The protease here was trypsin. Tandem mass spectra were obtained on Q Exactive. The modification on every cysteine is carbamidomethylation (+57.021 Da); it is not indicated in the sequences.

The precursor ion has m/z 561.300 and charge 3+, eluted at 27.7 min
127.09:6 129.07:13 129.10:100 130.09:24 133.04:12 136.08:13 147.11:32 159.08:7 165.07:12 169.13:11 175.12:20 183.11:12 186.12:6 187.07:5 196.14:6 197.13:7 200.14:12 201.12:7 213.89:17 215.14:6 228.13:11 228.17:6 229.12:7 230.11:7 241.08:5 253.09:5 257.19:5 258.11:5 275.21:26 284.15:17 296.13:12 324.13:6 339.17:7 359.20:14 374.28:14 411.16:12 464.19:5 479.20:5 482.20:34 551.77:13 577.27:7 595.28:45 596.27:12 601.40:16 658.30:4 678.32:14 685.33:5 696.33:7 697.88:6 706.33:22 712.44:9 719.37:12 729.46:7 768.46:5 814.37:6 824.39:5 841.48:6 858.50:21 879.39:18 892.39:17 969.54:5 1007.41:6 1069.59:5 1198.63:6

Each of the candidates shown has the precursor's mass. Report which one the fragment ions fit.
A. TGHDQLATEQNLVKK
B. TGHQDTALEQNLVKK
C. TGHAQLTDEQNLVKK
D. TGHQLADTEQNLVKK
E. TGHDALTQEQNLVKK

E, that is, TGHDALTQEQNLVKK. Tally of matched b and y ions: 10 for A, 9 for B, 9 for C, 9 for D and 13 for E.

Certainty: 99%
What each peak is: 147.11 (y1) | 275.21 (y2) | 374.28 (y3) | 601.40 (y5) | 729.46 (y6) | 858.50 (y7) | 159.08 (b2) | 296.13 (b3) | 411.16 (b4) | 482.20 (b5) | 595.28 (b6) | 696.33 (b7) | 824.39 (b8) | 129.10 (y1-H2O) | 130.09 (y1-NH3) | 841.48 (y7-NH3) | 969.54 (y8-NH3) | 1069.59 (y9-H2O) | 464.19 (b5-H2O) | 577.27 (b6-H2O) | 678.32 (b7-H2O) | 324.13 (internal-HDA)